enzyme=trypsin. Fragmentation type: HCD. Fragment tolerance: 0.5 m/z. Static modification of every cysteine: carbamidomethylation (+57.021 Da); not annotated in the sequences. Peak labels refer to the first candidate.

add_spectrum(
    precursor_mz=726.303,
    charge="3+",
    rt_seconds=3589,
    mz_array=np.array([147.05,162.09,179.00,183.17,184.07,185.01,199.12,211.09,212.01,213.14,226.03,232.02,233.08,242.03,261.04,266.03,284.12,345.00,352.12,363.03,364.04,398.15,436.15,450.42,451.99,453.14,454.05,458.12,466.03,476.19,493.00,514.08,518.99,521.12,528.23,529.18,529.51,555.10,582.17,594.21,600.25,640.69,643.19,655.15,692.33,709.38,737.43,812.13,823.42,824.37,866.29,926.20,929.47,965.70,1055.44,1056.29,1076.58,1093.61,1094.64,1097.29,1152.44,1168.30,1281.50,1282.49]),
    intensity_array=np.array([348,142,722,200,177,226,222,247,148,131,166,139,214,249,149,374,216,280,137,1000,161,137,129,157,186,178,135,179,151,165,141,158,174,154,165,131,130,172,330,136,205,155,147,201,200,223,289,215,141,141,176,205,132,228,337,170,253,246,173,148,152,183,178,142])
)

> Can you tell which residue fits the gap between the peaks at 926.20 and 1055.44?
It works out to 129.24, which fits glutamate (E) (residue mass 129.04).

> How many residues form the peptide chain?
19 amino acid residues.

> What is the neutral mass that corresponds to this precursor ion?
2175.887 Da [(m/z − 1.00728) × 3].

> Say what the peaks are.
179.00  y1
266.03  y2
363.03  y3
476.19  y4
232.02  b2
185.01  b3²⁺
812.13  b7
926.20  b9
1055.44  b10
528.23  b10²⁺
1168.30  b11
1281.50  b12
458.12  y4-H2O
364.04  y3+i
1056.29  b10+i
1282.49  b12+i

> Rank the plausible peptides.
ACHCPDAGGELICYPLPSC, probability 99%

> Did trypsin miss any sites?
No, none.

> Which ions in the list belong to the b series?
b2, b3, b7, b9, b10, b11 and b12.

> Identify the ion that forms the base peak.
m/z 363.03 is labelled y3, which refers to the last 3 residues (PSC), charge 1+.

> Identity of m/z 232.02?
m/z 232.02 = b2; the first 2 residues (AC), charge 1+.